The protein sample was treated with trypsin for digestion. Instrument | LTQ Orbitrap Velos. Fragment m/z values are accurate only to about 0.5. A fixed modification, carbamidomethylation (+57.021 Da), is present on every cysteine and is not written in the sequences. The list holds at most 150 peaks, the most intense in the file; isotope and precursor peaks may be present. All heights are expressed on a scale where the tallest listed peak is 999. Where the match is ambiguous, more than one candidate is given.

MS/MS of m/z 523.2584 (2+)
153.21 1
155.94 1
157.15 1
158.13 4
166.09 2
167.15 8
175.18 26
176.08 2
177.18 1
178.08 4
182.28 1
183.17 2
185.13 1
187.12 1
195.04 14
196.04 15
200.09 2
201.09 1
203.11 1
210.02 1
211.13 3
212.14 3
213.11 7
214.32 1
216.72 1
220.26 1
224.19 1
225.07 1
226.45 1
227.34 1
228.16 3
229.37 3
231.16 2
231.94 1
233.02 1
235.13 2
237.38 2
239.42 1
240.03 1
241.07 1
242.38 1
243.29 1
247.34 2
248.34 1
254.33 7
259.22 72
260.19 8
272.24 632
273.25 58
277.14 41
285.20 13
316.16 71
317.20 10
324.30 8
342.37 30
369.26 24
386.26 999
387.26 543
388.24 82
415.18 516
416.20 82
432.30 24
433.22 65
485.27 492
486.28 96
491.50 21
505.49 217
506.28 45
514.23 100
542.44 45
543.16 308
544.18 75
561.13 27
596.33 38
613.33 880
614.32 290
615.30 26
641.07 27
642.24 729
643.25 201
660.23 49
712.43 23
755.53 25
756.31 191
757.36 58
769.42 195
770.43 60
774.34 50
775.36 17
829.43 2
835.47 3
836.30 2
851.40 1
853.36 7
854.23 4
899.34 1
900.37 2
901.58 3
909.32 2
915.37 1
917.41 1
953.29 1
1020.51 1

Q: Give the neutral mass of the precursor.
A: First m/z − 1.00728, then × 2: 1044.502 Da.

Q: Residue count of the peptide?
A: The peptide has 9 residues.

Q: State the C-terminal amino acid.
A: R, that is, arginine.

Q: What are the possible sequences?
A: EM[Oxidation]GVQVNPR [99%]

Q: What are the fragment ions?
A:
m/z 175.18: y1+
m/z 259.22: b2-H2O+
m/z 272.24: y2+
m/z 277.14: b2+
m/z 316.16: b3-H2O+
m/z 369.26: y3-NH3+
m/z 386.26: y3+
m/z 415.18: b4-H2O+
m/z 416.20: b4-H2O+ 13C
m/z 433.22: b4+
m/z 485.27: y4+
m/z 486.28: y4+ 13C
m/z 514.23: precursor-H2O++
m/z 543.16: b5-H2O+
m/z 561.13: b5+
m/z 596.33: y5-NH3+
m/z 613.33: y5+
m/z 614.32: y5+ 13C
m/z 642.24: b6-H2O+
m/z 660.23: b6+
m/z 712.43: y6+
m/z 756.31: b7-H2O+
m/z 769.42: y7+
m/z 770.43: y7+ 13C
m/z 774.34: b7+
m/z 775.36: b7+ 13C

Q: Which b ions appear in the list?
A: b2, b4, b5, b6 and b7.

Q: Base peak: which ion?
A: m/z 386.26 is y3+: the last 3 residues (NPR), charge 1+.

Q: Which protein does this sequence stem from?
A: Zygote arrest protein 2.S (zar2.S, C0SPG1), residues 79 to 87.